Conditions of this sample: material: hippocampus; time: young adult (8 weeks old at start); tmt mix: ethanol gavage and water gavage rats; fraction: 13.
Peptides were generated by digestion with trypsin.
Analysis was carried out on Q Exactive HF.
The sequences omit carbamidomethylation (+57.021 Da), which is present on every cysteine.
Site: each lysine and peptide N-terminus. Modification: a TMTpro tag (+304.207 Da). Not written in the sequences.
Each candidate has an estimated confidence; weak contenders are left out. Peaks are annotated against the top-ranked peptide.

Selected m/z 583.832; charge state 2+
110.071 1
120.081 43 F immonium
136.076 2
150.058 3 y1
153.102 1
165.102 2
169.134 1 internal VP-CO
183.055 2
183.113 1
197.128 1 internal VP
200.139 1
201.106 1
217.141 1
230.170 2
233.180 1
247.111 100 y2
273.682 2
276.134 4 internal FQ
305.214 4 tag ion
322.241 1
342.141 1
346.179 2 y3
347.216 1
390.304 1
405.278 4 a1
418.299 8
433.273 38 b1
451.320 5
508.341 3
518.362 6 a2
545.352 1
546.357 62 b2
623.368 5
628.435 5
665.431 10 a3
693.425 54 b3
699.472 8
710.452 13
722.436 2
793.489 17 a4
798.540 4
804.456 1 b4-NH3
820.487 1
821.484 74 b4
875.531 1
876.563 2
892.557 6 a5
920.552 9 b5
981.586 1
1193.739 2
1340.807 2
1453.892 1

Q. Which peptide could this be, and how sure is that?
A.
#1 QLFQVPM (confidence 98%)